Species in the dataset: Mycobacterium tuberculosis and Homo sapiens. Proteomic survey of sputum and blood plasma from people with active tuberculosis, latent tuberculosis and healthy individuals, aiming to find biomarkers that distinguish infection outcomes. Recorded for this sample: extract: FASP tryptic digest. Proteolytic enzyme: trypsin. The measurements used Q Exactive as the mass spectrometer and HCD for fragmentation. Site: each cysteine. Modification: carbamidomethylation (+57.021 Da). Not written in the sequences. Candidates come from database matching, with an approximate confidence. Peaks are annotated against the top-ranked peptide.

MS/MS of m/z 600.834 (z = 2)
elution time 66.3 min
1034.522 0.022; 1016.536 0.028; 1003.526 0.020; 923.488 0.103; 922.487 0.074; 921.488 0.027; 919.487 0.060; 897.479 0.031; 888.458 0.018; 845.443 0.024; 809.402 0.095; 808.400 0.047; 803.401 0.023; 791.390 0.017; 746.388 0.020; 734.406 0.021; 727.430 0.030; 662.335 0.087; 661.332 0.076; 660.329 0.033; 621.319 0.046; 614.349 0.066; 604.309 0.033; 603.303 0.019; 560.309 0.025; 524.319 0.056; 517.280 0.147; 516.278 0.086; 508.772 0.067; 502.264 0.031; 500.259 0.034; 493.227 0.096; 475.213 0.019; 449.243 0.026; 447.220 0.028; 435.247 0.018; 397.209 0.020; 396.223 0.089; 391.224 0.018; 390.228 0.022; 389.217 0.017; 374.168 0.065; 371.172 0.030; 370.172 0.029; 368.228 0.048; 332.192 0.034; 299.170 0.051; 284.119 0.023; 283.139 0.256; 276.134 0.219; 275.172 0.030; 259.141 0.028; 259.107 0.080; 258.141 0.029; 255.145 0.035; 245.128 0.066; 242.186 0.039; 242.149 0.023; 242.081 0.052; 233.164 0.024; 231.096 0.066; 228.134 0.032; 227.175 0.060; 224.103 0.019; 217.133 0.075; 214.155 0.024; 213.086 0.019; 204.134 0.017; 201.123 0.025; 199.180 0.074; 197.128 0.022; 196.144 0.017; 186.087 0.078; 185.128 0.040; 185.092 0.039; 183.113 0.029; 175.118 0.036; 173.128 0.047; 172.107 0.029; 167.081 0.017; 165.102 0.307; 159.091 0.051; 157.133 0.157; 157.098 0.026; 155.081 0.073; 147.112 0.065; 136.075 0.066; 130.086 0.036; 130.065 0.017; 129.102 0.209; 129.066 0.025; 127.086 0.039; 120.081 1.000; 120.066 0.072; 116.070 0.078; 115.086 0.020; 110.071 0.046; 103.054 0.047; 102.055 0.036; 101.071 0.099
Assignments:
m/z 120.08: immonium F
m/z 283.14: internal PGQ
m/z 157.13: a2
m/z 101.07: immonium Q
m/z 493.23: y4
m/z 396.22: internal LPGQ
m/z 120.07: y1
m/z 508.77: y9++
m/z 231.10: y2-H2O
m/z 374.17: internal PFE
m/z 919.49: y8
m/z 524.32: internal PGQLK
m/z 299.17: internal GQL
m/z 621.32: y5
m/z 185.13: b2
m/z 102.06: y1-H2O
m/z 500.26: y9-NH3++
m/z 502.26: internal KPFE
m/z 1016.54: y9
m/z 845.44: y7-NH3
m/z 734.41: y6
m/z 475.21: y4-H2O
Candidates, best first:
1. ALPGQLKPFET (moderate)
Measured neutral mass: 1199.653 Da